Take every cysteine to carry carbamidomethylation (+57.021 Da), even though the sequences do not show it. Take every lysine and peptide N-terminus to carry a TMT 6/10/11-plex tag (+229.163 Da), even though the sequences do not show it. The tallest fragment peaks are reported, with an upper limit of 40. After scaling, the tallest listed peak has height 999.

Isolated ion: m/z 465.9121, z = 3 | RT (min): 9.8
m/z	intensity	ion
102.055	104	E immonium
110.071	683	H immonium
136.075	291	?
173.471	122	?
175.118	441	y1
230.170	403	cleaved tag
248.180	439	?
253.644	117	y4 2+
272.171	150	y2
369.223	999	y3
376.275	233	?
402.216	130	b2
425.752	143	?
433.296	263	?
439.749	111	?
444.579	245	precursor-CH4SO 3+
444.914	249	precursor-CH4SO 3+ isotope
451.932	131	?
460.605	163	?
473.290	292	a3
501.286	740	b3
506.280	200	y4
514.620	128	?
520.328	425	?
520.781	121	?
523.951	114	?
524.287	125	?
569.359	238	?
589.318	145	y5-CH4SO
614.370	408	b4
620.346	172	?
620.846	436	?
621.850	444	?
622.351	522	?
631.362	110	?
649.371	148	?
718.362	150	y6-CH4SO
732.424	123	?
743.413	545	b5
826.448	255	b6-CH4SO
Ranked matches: {"DGVIEM(+15.99)HPPR": "very strong"}
Modifications: oxidation on M6
Theoretical neutral mass: 1394.7179 Da
Mass error: -2.5 ppm
Matched intensity: 56%
Cleavages seen: 8 of 9
Protein's organism: Chaetomium thermophilum

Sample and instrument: The sample under study is from Thermochaetoides thermophila. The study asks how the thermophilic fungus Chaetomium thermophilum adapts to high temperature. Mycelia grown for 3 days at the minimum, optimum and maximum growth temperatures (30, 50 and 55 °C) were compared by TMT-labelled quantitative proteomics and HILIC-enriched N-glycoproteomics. The sample: strain: CGMCC 3.17990; material: mycelium; medium: CCM medium; time: 3 days growth; temperature: 30, 50 and 55 °C mixed in one TMT set; fraction: 11. Digestion protease: trypsin. These are HCD spectra acquired on Q Exactive Plus.